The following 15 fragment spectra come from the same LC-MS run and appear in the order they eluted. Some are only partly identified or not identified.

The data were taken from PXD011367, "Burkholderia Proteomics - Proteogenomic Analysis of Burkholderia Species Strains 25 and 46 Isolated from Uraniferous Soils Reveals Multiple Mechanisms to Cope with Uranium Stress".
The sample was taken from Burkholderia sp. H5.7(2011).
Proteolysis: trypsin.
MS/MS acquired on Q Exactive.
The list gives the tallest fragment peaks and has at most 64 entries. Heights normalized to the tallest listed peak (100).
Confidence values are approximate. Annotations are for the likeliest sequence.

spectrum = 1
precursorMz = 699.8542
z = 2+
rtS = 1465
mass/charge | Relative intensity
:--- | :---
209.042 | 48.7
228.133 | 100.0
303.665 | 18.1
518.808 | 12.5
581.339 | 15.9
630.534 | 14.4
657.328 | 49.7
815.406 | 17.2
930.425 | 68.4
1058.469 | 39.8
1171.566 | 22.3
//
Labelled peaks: 657.328 y5, 930.425 y8 +N(deam)GT, 1171.566 y10 +IQ, 228.133 b2 +VQ
Potential peptides: {"VQIQN(deam)GTPEQQR": "highly likely"}

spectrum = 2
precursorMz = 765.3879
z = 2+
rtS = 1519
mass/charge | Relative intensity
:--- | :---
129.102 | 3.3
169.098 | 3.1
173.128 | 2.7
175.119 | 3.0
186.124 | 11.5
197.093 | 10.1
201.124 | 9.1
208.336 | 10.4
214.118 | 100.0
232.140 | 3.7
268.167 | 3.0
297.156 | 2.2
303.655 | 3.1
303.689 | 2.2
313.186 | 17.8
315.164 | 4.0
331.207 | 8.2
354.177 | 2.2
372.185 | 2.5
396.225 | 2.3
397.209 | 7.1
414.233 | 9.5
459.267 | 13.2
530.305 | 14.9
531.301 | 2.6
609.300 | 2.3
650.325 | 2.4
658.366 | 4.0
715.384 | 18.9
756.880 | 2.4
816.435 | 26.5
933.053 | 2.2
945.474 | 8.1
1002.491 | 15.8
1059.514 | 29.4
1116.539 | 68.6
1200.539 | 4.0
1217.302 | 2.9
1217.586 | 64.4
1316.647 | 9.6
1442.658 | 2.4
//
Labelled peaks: no assignments
Potential peptides: no reliable match

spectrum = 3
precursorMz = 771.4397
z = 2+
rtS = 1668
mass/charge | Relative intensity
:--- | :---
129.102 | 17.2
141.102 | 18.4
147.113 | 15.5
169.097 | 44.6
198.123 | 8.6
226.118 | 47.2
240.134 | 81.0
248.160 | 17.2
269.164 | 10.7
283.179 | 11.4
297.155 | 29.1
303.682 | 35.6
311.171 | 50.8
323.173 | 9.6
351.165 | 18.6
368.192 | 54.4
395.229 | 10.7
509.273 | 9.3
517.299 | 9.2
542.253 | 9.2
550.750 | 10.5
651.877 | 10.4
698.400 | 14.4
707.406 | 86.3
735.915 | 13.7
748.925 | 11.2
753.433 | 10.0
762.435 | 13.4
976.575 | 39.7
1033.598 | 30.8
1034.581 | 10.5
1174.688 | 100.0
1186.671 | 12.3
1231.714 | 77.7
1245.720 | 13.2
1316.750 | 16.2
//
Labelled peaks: 147.113 y1 +K, 248.160 y2 +T, 395.229 y3 +F, 976.575 y8, 1174.688 y10 +PT, 1245.720 y11 +A, 1316.750 y12 +A, 707.406 y13++ +P, 226.118 b2 +(cam)-AP, 297.155 b3 +A, 368.192 b4 +A, 129.102 y1-H2O, 698.400 y13-H2O++, 198.123 a2, 269.164 a3, 762.435 parent-H2O++, 141.102 internal PA-CO, 169.097 internal PA, 240.134 internal PAA
Potential peptides: {"(cam)-APAAPTPLKDKFTK": "about even"}

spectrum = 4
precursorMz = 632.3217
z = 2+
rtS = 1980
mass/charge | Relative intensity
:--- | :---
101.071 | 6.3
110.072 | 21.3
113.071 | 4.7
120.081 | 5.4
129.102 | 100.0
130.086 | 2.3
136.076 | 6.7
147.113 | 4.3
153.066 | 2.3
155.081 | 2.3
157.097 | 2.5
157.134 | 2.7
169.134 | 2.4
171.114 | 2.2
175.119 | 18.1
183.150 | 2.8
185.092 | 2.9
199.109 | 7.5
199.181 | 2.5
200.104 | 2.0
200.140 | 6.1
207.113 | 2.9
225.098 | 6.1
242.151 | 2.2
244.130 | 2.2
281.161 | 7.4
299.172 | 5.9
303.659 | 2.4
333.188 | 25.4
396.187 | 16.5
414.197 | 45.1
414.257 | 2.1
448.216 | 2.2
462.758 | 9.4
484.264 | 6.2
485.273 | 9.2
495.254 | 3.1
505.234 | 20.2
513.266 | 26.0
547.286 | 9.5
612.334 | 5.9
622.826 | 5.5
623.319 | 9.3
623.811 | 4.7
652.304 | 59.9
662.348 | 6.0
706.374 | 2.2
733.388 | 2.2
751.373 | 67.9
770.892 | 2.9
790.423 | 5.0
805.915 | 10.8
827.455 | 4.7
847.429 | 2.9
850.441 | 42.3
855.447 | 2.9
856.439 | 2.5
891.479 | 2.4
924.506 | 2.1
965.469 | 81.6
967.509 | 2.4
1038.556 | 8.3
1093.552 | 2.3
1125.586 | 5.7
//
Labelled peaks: 175.119 y1 +R, 333.188 y3 +SA, 448.216 y4 +D, 505.234 y5 +G, 652.304 y6 +F, 751.373 y7 +V, 850.441 y8 +V, 965.469 y9 +D, 547.286 y10++ +K, 299.172 b3 +(fo)-AAK, 414.197 b4 +D, 513.266 b5 +V, 612.334 b6 +V, 153.066 b2-H2O, 281.161 b3-H2O, 396.187 b4-H2O, 495.254 b5-H2O, 485.273 a5, 623.319 parent-H2O++, 623.811 parent-NH3++, 200.140 internal AK, 244.130 internal KD, 120.081 imm(F)
Potential peptides: {"(fo)-AAKDVVFGDSAR": "highly likely"}

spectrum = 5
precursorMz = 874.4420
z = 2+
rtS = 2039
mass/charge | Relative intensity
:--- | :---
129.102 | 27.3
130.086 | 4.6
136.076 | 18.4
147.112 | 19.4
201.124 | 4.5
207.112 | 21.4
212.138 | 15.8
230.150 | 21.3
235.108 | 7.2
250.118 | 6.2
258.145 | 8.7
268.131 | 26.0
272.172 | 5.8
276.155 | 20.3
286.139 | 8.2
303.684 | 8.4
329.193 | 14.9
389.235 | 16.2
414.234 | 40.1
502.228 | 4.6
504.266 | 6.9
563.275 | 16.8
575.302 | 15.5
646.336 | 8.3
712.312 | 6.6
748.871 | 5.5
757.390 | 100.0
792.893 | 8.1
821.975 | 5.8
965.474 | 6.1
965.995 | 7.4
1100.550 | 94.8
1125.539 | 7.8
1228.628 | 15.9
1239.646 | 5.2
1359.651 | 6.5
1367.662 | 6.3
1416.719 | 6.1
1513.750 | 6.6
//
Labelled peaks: no assignments
Potential peptides: none found

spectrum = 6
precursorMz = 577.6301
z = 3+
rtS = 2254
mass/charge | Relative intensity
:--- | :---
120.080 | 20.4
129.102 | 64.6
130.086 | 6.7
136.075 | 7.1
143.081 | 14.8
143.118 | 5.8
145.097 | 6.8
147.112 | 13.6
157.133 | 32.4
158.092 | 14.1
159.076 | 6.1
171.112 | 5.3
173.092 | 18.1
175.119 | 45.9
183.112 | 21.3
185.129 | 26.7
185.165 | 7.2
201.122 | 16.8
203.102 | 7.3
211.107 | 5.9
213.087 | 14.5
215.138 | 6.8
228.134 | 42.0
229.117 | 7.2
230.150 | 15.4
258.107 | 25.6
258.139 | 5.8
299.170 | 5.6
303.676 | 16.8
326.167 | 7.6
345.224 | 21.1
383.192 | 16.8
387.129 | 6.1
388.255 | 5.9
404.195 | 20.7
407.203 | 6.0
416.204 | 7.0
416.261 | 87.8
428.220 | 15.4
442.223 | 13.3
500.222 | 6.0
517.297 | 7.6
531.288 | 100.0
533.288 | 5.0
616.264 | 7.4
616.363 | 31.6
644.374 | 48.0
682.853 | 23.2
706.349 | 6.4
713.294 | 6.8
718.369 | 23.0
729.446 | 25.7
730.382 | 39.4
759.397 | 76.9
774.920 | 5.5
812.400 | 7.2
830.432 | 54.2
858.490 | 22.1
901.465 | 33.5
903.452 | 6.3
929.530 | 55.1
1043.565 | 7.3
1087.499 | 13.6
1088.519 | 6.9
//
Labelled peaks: 175.119 y1 +R, 345.224 y3 +AV, 416.261 y4 +A, 531.288 y5 +D, 644.374 y6 +L, 759.397 y7 +D, 830.432 y8 +A, 901.465 y9 +A, 404.195 b3 +TK(carb)M, 1087.499 b10, 158.092 y1-NH3, 812.400 b7-H2O, 442.223 b8-H2O++, 143.081 internal AA, 143.118 internal AV-CO, 145.097 internal TA-CO, 171.112 internal AV, 173.092 internal TA, 201.122 internal DL-CO, 213.087 internal PD, 215.138 internal LT, 229.117 internal DL, 258.107 internal AAD
Potential peptides: {"TK(carb)MPDLTAADLDAAVR": "about even", "(carb)-TKMPDLTAADLDAAVR": "less likely"}
The site of the modification is ambiguous.

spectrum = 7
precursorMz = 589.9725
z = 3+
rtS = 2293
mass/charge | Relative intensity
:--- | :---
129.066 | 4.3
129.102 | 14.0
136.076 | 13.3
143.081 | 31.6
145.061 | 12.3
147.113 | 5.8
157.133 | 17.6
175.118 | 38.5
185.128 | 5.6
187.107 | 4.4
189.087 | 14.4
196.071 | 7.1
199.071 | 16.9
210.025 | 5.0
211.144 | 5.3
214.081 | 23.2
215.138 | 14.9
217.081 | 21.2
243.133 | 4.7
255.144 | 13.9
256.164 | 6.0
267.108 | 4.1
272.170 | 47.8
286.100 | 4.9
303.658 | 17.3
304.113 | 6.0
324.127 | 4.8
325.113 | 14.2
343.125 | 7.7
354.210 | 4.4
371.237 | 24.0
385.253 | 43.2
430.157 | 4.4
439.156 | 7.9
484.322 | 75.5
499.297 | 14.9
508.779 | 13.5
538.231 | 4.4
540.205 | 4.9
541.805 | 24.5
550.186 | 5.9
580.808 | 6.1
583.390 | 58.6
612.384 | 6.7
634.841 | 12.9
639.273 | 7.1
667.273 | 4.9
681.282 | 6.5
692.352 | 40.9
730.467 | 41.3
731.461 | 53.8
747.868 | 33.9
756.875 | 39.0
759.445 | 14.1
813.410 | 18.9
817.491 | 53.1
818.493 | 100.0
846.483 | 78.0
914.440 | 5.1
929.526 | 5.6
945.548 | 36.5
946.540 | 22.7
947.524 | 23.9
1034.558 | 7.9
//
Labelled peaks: 175.118 y1 +R, 371.237 y3 +PV, 499.297 y4 +Q, 612.384 y5 +I, 759.445 y6 +F, 846.483 y7 +S, 945.548 y8 +V, 541.805 y9++ +H, 634.841 y11++ +GE, 692.352 y12++ +N(deam), 756.875 y13++ +E, 813.410 y14++ +I, 143.081 b2 +AA, 256.164 b3 +I, 747.868 b14++, 354.210 y3-NH3, 324.127 internal GEH, 439.156 internal N(deam)GEH
Potential peptides: {"AAIEN(deam)GEHVSFIQPVR": "almost certain"}

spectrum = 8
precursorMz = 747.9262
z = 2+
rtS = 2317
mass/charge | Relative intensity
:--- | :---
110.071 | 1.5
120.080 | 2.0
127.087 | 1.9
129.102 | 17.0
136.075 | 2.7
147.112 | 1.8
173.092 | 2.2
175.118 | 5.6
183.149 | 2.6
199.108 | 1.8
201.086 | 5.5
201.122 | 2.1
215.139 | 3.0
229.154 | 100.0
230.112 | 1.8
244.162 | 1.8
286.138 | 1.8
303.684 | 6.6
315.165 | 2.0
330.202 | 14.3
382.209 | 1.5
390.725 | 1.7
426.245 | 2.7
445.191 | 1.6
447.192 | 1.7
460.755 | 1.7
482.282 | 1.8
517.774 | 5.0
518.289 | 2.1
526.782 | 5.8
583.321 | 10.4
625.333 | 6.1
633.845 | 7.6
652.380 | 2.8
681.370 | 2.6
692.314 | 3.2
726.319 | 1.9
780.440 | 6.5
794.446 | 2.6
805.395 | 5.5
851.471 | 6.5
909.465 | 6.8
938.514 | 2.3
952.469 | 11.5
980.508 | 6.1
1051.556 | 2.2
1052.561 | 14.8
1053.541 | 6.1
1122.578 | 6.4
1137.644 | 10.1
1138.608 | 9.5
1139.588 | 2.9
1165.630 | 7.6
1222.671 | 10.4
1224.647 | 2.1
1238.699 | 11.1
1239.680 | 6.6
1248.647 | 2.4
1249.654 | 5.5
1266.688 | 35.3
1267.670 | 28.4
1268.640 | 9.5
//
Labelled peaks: 229.154 y2 +PL, 330.202 y3 +T, 1238.699 y12, 482.282 b4, 652.380 b6 +GL, 780.440 b7 +Q, 390.725 b7++, 851.471 b8 +A, 426.245 b8++, 938.514 b9 +S, 1052.561 b10 +N, 526.782 b10++, 1165.630 b11 +I, 583.321 b11++, 1266.688 b12 +T, 633.845 b12++, 382.209 b7-NH3++, 460.755 b9-H2O++, 517.774 b10-H2O++, 1249.654 b12-NH3, 625.333 b12-NH3++, 1137.644 a11, 199.108 internal TP, 215.139 internal IT, 315.165 internal SNI
Potential peptides: {"(carb)-RGPKGLQASNITPL": "more likely than not", "RGPK(carb)GLQASNITPL": "less likely"}
The site of the modification is ambiguous.

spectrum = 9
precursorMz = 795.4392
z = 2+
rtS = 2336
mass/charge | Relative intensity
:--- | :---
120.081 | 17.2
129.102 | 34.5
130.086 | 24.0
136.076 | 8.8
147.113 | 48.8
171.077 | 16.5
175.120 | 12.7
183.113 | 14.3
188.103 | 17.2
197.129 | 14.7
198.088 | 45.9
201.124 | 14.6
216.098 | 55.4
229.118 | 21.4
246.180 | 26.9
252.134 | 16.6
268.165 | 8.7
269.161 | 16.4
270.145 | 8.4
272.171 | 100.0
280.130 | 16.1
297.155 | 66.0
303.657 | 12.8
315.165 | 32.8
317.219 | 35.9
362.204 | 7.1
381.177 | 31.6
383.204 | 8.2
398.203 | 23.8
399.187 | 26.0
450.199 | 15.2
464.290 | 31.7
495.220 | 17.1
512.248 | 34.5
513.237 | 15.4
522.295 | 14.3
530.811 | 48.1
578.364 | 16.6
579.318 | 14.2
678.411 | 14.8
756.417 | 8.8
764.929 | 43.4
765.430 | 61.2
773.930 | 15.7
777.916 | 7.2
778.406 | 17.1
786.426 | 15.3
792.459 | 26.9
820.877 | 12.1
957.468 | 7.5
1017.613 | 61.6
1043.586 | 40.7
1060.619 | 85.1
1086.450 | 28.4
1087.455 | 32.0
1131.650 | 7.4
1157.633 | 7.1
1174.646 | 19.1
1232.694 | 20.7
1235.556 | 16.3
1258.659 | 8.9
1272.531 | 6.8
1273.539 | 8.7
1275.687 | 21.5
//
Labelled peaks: 147.113 y1 +K, 246.180 y2 +V, 317.219 y3 +A, 464.290 y4 +F, 678.411 y6 +TL, 792.459 y7 +N, 1060.619 y9 +PK(carb), 530.811 y9++, 1174.646 y10 +N, 1275.687 y11 +T, 216.098 b2 +QS, 315.165 b3 +V, 129.102 y1-H2O, 130.086 y1-NH3, 1043.586 y9-NH3, 522.295 y9-NH3++, 1157.633 y10-NH3, 579.318 y10-NH3++, 1258.659 y11-NH3, 198.088 b2-H2O, 297.155 b3-H2O, 398.203 b4-H2O, 399.187 b4-NH3, 512.248 b5-H2O, 513.237 b5-NH3, 188.103 a2, 786.426 parent-H2O++, 183.113 internal VT-H2O, 201.124 internal VT, 269.161 internal PK(carb), 362.204 internal TLF, 383.204 internal NPK(carb), 120.081 imm(F)
Potential peptides: {"QSVTNPK(carb)NTLFAVK": "highly likely"}

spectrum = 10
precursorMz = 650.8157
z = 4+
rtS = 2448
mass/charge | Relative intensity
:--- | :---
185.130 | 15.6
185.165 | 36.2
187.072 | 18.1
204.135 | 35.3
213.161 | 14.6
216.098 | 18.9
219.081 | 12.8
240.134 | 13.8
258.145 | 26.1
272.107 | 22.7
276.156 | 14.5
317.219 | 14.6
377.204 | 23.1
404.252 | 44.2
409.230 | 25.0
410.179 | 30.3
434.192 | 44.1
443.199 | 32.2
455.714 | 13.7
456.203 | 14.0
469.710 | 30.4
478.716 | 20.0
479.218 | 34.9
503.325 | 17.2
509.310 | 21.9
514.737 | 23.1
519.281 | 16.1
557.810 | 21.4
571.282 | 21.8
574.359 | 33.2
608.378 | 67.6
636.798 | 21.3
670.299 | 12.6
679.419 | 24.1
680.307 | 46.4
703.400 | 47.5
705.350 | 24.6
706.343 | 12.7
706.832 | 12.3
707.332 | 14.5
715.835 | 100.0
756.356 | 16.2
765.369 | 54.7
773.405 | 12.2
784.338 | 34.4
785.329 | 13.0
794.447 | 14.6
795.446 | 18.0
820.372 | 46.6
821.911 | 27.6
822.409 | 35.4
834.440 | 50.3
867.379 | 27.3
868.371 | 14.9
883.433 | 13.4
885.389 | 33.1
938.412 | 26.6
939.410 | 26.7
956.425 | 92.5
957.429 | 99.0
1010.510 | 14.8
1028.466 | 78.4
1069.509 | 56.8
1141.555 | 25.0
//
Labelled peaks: 276.156 y2 +EK, 377.204 y3 +T, 519.281 y5 +AA, 705.350 y7 +GE, 820.372 y8 +D, 957.429 y9 +H, 479.218 y9++, 1028.466 y10 +A, 514.737 y10++, 1141.555 y11 +I, 571.282 y11++, 715.835 y14++ +AAM(ox), 765.369 y15++ +V, 821.911 y16++ +L, 410.179 b4, 670.299 b6 +PY, 784.338 b7 +N, 885.389 b8 +T, 443.199 b8++, 956.425 b9 +A, 478.716 b9++, 1069.509 b10 +L, 258.145 y2-H2O, 706.832 y14-H2O++, 756.356 y15-H2O++, 867.379 b8-H2O, 434.192 b8-H2O++, 938.412 b9-H2O, 469.710 b9-H2O++, 185.130 internal AL, 185.165 internal LV-CO, 187.072 internal GE, 213.161 internal LV, 216.098 internal NT, 219.081 internal AM(ox), 707.332 y14-H2O++ isotope, 822.409 y16++ isotope, 939.410 b9-H2O isotope
Potential peptides: {"SGQHPYNTALVAAM(ox)IAHDGEAATEK selected as M+2": "almost certain"}

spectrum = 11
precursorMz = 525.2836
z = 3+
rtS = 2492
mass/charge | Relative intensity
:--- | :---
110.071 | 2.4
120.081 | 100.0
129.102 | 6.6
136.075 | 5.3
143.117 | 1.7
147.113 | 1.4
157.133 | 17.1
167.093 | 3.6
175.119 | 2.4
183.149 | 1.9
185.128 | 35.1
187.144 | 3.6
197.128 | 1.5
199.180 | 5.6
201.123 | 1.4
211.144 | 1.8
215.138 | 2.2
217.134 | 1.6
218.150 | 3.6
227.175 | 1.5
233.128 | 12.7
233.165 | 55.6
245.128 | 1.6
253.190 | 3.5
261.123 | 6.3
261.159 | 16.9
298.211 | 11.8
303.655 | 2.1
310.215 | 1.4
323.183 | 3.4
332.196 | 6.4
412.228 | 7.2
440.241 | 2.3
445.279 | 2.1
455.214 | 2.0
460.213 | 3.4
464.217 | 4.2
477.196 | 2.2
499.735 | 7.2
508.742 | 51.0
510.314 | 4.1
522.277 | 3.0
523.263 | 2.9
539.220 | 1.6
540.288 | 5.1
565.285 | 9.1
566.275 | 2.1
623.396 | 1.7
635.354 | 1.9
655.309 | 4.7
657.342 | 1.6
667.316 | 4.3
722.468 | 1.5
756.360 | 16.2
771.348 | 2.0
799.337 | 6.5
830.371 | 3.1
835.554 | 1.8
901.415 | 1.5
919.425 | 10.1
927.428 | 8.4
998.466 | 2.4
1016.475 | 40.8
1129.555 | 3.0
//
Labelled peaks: 218.150 y2 +KA, 412.228 y3 +H(cam), 540.288 y4 +Q, 655.309 y5 +D, 756.360 y6 +T, 919.425 y7 +Y, 460.213 y7++, 1016.475 y8 +P, 508.742 y8++, 1129.555 y9 +L, 565.285 y9++, 657.342 y11++ +AL, 261.159 b2 +FL, 332.196 b3 +A, 445.279 b4 +L, 201.123 y2-NH3, 522.277 y4-H2O, 523.263 y4-NH3, 901.415 y7-H2O, 998.466 y8-H2O, 499.735 y8-H2O++, 233.165 a2, 157.133 internal LA-CO, 183.149 internal LP-CO, 185.128 internal LA, 199.180 internal LL-CO, 211.144 internal LP, 227.175 internal LL, 233.128 internal PY-CO, 261.123 internal PY, 298.211 internal LAL, 323.183 internal H(cam)K, 477.196 internal PYTD, 539.220 internal TDQH(cam), 799.337 internal PYTDQH(cam), 110.071 imm(H), 120.081 imm(F), 136.075 imm(Y)
Potential peptides: {"FLALLPYTDQH(cam)KA": "more likely than not"}

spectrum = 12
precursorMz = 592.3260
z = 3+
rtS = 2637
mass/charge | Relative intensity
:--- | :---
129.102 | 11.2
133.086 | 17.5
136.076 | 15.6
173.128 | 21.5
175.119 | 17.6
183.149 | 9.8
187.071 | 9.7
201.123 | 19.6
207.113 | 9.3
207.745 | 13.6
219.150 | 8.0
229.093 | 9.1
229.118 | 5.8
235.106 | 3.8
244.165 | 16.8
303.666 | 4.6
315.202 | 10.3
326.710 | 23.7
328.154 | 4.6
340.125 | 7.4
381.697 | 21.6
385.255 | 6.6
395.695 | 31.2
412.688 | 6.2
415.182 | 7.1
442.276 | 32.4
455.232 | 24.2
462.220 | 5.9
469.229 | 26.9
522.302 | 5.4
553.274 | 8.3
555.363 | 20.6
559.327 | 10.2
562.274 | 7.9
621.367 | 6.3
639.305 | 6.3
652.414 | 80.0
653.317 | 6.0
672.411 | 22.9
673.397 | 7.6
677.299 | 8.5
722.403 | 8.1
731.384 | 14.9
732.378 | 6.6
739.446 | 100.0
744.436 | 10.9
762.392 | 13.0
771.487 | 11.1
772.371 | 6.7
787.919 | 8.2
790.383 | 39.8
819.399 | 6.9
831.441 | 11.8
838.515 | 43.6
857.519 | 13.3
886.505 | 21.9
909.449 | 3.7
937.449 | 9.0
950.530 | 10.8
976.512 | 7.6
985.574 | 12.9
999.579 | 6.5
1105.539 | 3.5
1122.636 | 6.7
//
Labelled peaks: no assignments
Potential peptides: unassigned

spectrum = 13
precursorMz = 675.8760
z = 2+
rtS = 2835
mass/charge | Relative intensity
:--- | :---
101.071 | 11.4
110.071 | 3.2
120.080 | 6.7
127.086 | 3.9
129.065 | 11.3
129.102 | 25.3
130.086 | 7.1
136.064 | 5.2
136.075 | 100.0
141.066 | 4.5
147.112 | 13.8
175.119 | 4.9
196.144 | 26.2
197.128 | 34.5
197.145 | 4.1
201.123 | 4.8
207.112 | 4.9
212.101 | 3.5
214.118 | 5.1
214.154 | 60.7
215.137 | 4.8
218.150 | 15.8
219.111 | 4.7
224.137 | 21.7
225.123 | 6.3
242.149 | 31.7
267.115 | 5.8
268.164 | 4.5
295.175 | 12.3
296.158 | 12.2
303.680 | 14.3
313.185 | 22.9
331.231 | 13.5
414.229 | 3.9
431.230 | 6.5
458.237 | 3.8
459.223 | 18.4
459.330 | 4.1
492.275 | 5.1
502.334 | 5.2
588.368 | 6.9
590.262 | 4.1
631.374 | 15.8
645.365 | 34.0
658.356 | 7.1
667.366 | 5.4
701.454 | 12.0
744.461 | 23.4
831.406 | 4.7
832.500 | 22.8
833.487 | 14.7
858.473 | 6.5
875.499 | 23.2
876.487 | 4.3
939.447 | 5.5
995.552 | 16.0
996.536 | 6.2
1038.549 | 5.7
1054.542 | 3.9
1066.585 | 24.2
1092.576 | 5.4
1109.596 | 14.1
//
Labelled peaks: 147.112 y1 +K, 218.150 y2 +A, 331.231 y3 +L, 502.334 y4 +K(carb), 631.374 y5 +E, 744.461 y6 +I, 875.499 y7 +M, 1038.549 y8 +Y, 1109.596 y9 +A, 242.149 b2 +QL, 313.185 b3 +A, 129.102 y1-H2O, 130.086 y1-NH3, 201.123 y2-NH3, 858.473 y7-NH3, 1092.576 y9-NH3, 224.137 b2-H2O, 225.123 b2-NH3, 295.175 b3-H2O, 296.158 b3-NH3, 458.237 b4-H2O, 459.223 b4-NH3, 590.262 b5-NH3, 831.406 b7-H2O, 101.071 a1, 214.154 a2, 667.366 parent-NH3++, 136.075 imm(Y)
Potential peptides: {"QLAYMIEK(carb)LAK": "highly likely"}

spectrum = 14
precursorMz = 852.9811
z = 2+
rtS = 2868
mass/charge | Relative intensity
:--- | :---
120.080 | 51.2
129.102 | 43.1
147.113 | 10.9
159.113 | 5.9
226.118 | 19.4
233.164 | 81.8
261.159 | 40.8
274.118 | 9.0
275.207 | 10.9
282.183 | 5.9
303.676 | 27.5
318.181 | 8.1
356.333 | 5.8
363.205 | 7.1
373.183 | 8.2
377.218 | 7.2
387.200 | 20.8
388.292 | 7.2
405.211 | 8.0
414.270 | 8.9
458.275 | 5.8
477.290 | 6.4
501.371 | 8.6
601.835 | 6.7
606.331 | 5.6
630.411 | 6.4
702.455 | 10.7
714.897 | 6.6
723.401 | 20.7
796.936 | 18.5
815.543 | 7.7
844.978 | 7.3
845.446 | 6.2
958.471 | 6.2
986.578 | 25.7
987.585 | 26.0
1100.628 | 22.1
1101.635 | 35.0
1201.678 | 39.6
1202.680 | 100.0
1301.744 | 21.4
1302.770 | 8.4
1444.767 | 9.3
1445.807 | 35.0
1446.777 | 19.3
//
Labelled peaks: no assignments
Potential peptides: not identified

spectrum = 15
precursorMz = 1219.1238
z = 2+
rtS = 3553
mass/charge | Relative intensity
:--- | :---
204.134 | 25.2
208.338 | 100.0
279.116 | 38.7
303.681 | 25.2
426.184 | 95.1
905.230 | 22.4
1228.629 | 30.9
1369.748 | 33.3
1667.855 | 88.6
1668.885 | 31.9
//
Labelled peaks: 204.134 y2 +GK, 1369.748 y13, 279.116 b2 +MF, 426.184 b3 +F
Potential peptides: {"MFFLETPSNPLTELADIEAIGK selected as M+1": "about even"}